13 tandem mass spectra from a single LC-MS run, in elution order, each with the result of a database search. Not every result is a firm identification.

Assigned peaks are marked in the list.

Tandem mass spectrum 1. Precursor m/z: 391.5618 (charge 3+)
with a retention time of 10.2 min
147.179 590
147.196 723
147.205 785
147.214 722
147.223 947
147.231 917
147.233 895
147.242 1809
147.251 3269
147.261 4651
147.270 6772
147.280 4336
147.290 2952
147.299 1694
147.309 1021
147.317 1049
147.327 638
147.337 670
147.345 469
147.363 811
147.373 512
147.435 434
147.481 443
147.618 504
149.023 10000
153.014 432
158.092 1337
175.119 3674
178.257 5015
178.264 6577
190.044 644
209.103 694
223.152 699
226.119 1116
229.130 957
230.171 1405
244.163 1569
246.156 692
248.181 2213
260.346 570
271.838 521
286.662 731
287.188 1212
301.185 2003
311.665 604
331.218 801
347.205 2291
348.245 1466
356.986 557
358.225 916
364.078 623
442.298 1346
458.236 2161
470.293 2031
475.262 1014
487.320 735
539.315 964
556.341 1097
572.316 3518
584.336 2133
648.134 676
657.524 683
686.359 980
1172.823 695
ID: unknown

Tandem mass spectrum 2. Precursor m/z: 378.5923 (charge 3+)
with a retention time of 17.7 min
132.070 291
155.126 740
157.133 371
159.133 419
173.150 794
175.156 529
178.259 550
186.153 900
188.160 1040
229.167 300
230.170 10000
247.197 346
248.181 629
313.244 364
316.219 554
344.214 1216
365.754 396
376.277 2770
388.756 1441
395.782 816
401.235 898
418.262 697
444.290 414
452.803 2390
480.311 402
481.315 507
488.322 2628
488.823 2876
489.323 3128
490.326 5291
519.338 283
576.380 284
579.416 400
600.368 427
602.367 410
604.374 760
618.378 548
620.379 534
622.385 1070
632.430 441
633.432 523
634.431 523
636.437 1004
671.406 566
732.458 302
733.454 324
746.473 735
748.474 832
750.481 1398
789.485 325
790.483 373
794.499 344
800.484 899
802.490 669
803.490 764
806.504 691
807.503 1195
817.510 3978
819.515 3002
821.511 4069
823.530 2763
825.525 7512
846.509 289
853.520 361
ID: not identified

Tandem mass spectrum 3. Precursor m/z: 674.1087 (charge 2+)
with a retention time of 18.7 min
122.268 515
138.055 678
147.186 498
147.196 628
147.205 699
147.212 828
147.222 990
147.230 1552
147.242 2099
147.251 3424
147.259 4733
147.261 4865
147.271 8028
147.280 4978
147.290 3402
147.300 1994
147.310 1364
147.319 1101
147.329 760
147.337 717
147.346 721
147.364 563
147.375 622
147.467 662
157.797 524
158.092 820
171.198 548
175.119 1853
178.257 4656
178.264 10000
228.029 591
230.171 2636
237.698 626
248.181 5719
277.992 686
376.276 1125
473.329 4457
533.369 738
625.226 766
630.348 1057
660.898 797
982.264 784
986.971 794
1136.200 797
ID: no peptide assigned

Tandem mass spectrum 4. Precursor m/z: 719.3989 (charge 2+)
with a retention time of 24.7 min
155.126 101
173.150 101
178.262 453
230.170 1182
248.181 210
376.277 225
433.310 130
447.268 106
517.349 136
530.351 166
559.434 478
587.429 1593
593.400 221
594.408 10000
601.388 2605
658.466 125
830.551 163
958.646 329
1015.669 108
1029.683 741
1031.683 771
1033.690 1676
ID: none found

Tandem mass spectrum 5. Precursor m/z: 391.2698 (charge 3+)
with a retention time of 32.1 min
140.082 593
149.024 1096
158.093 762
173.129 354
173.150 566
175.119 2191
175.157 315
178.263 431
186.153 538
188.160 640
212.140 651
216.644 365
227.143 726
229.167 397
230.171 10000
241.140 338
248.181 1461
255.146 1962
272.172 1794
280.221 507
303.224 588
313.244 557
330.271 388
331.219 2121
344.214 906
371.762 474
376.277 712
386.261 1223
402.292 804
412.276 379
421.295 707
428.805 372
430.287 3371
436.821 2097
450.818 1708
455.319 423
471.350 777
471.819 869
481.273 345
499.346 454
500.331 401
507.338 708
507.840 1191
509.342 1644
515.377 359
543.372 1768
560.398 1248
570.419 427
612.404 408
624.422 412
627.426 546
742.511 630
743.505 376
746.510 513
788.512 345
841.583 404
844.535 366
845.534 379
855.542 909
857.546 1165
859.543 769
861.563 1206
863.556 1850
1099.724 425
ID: unknown

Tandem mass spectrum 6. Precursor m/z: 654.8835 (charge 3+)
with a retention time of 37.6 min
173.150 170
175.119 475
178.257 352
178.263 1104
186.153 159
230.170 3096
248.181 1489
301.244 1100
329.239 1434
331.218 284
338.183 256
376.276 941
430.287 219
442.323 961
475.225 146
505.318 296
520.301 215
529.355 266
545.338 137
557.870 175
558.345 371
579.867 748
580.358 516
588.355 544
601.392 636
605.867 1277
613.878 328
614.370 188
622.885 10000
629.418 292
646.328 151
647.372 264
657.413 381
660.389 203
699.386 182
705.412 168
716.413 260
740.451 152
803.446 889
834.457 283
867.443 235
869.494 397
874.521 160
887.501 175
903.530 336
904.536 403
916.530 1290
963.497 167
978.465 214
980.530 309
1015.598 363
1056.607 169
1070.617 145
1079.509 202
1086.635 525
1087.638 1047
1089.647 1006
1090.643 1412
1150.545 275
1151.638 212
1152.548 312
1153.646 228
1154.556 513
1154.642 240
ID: unidentified

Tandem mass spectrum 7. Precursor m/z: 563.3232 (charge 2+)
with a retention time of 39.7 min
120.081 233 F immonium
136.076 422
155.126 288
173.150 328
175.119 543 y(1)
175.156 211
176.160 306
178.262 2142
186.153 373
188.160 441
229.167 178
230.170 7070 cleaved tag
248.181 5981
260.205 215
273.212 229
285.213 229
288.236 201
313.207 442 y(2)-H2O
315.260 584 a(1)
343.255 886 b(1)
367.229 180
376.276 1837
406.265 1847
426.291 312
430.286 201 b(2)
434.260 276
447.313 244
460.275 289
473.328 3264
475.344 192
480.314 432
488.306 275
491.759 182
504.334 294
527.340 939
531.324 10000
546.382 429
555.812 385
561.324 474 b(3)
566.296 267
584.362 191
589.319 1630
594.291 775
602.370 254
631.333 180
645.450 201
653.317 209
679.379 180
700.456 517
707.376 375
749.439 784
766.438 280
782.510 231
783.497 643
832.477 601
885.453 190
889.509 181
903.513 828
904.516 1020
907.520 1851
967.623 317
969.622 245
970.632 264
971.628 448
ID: [TMT6plex]-LSMFSRR (25%)

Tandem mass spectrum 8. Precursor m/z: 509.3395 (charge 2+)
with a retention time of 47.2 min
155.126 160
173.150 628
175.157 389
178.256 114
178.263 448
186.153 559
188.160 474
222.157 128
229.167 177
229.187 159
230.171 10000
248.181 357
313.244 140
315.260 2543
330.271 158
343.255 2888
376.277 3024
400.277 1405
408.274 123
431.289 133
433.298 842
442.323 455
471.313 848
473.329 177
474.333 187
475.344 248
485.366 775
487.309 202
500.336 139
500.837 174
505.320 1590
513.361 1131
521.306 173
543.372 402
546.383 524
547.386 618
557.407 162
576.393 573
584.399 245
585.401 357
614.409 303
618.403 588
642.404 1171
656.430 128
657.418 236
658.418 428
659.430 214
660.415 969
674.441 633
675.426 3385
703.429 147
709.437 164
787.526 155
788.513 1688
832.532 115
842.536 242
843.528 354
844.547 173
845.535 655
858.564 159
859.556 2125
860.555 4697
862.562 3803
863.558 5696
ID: no confident match

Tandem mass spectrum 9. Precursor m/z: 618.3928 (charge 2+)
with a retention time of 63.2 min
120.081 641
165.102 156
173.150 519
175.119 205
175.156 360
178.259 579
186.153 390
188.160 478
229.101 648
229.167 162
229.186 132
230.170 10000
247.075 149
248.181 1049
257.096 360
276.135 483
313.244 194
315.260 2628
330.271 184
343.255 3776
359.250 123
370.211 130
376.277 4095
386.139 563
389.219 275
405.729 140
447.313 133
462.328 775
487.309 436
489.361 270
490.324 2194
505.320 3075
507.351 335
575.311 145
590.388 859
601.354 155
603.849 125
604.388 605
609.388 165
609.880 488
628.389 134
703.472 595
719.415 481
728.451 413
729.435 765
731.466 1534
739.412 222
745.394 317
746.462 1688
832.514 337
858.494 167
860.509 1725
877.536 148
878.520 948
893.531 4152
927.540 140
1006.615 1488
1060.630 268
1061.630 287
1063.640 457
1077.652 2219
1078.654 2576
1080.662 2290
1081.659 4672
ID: none found

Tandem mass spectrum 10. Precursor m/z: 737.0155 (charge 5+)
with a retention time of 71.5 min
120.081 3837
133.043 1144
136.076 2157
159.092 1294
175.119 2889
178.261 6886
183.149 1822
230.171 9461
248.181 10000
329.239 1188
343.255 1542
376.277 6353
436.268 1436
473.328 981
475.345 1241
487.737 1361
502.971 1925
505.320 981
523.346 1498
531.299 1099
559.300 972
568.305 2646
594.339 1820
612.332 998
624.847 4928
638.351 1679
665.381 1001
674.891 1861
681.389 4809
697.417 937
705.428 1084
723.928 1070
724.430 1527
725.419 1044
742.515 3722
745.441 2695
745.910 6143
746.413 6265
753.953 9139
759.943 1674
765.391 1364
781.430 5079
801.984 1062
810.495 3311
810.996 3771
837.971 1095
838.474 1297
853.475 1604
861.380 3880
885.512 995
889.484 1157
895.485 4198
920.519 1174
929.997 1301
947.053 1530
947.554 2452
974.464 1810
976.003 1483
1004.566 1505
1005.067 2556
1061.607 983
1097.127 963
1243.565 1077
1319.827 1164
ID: none found

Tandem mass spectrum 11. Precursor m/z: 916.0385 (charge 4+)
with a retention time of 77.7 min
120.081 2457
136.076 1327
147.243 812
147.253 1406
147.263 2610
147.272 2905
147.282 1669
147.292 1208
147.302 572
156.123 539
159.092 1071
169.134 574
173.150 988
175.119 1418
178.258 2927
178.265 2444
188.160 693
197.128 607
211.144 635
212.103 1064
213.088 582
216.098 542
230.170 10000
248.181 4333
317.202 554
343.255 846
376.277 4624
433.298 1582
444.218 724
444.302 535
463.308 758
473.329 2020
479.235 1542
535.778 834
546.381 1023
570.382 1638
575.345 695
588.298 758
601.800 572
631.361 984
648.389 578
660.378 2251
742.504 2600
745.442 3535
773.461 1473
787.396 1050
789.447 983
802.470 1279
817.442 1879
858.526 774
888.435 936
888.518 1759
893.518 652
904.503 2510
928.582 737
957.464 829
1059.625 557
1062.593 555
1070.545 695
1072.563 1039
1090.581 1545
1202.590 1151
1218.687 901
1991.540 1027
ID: unknown

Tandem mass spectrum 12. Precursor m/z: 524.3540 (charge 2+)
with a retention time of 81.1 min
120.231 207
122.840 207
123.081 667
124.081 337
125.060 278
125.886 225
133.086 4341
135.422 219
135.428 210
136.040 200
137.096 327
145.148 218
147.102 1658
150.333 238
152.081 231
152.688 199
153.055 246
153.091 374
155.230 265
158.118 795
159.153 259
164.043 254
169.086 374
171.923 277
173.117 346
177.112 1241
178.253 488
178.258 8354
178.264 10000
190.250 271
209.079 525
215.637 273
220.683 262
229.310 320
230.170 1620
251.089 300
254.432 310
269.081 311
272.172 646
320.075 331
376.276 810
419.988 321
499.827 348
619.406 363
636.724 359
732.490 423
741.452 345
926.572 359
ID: unknown

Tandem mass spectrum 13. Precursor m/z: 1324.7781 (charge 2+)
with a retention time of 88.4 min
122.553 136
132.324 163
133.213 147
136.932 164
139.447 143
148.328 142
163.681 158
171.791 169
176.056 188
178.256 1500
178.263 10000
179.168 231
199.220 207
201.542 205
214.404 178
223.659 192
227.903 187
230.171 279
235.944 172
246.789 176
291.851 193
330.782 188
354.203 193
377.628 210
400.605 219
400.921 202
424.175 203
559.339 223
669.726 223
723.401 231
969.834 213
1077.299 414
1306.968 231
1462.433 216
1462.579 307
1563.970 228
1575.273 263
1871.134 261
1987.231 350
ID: not identified

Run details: Sample source (organism): Cricetulus griseus. Conditions of this sample: tmt channels: CHO-K1-IgG cells, CHL-YN-IgG cells, lung tissue (triplicates); fraction: 24. Proteolysis was carried out with trypsin. Fragmentation was carried out by HCD, with Orbitrap Fusion Lumos as the instrument.